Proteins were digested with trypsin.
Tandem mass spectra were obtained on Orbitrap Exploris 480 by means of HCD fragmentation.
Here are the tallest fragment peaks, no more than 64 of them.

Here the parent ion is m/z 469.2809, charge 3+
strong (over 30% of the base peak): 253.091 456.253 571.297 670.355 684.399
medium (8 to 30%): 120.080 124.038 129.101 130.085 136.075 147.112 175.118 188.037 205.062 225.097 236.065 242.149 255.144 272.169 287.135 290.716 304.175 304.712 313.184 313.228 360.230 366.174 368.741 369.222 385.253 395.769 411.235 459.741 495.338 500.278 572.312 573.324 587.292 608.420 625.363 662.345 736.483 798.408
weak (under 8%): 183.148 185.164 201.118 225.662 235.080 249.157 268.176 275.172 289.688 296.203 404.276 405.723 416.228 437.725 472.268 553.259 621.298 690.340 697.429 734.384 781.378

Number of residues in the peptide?
12 residues in total.

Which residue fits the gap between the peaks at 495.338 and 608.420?
The step is 113.082; leucine or isoleucine (L/I) has residue mass 113.084 and matches it.

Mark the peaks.
y1	175.118
y2-NH3	255.144
b2-NH3	268.176
y2	272.169
b5-NH3²⁺	296.203
b5²⁺	304.712
b6-NH3²⁺	360.230
b6²⁺	368.741
y3	369.222
y4	456.253
b4	495.338
y5-H2O	553.259
b5	608.420
y6	670.355
b6	736.483
y7-NH3	781.378
y7	798.408

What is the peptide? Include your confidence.
KRPLLQVDSPPR, 99%